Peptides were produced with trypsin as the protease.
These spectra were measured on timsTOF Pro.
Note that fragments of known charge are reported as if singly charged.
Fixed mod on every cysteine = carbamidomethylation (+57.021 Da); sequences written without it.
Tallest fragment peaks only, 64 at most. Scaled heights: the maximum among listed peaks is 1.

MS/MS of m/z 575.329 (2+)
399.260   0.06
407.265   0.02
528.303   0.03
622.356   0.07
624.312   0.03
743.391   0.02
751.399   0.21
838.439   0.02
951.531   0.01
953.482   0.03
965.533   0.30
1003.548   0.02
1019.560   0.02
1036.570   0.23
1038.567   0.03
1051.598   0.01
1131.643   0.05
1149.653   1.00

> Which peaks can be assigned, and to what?
407.27 (y3) | 622.36 (y5) | 751.40 (y6) | 965.53 (y7) | 1036.57 (y8) | 399.26 (b3) | 528.30 (b4) | 743.39 (b6) | 1003.55 (b8) | 1149.65 (p)

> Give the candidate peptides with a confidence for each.
IAK(+86.04)ESQFLK - 90%

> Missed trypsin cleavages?
Missed cleavages: none.

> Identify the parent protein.
Catenin alpha-1 (Ctnna1, P26231), residues 79 to 87.